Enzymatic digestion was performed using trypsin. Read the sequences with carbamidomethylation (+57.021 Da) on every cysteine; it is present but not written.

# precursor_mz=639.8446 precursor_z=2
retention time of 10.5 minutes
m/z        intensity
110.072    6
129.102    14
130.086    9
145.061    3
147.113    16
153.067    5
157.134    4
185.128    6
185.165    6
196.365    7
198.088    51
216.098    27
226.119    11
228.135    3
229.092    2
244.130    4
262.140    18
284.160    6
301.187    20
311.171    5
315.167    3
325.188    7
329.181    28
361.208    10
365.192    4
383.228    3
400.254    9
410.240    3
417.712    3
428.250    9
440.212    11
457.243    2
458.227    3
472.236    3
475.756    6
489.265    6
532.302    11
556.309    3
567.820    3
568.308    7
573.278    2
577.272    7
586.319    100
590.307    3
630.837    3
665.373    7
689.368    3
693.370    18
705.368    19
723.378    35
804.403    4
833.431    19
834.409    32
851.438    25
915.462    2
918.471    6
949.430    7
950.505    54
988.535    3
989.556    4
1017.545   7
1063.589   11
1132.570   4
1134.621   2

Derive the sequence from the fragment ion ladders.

At charge 2+, a precursor m/z of 639.8446 gives a neutral mass of 1277.675 Da.

y ions read from the C-terminal end; the starting point is water plus a proton (19.018):
y1 147.113: +128.095 = K
y2 262.140: +115.027 = D
y3 361.208: +99.068 = V
y4 489.265: +128.057 = Q
y5 586.319: +97.054 = P
y6 723.378: +137.059 = H
y7 851.438: +128.060 = Q
y8 950.505: +99.067 = V
y9 1063.589: +113.084 = L/I
y10 1134.621: +71.032 = A
Gap between the last y ion and the whole peptide (MH+): 144.06 = a gap that could be G + S

Stepping through the b ions from the N-terminus, beginning from a proton (1.007):
b2 145.061: +144.054 = a gap that could be G + S
b3 216.098: +71.037 = A
b4 329.181: +113.083 = L/I
b5 428.250: +99.069 = V
b6 556.309: +128.059 = Q
b7 693.370: +137.061 = H
b9 918.471: +225.101 = a gap that could be P + Q
b10 1017.545: +99.074 = V
b11 1132.570: +115.025 = D
Last b ion to MH+ minus water: 128.10 = K

Together the steps give (144.054 Da)ALVQHPQVDK, with each open stretch written as its mass. Mass does not tell L from I, so L stands for either.

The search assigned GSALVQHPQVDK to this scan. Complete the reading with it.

GS weighs 144.053, for the gap of 144.054.
The whole peptide comes to 1277.673 Da, against 1277.675 measured.

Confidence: confident, 99%
Identified fragments: y5 = 586.319; y8 = 950.505; b3-18 = 198.088; y6 = 723.378; y7-17 = 834.409; b4 = 329.181; b3 = 216.098; y7 = 851.438; a4 = 301.187; y7-18 = 833.431; y6-18 = 705.368; y2 = 262.140; b7 = 693.370; y1 = 147.113; y1-18 = 129.102; y9 = 1063.589; internal PQVD = 440.212; y9^2+ = 532.302; internal PQ = 226.119; y3 = 361.208; b5 = 428.250; y1-17 = 130.086; a5 = 400.254; b10 = 1017.545; internal PQV = 325.188; a7 = 665.373; y5-18 = 568.308; y4 = 489.265; internal AL = 185.128; H immonium = 110.072; y8^2+ = 475.756; b9 = 918.471; b4-18 = 311.171; b11 = 1132.570; y2-18 = 244.130; internal VQH = 365.192; internal AL-28 = 157.134; a10 = 989.556; b2 = 145.061; b5-18 = 410.240; y10^2+ = 567.820; b6 = 556.309; internal VQ = 228.135; y7-17^2+ = 417.712; p-18^2+ = 630.837; y4-17 = 472.236; y10 = 1134.621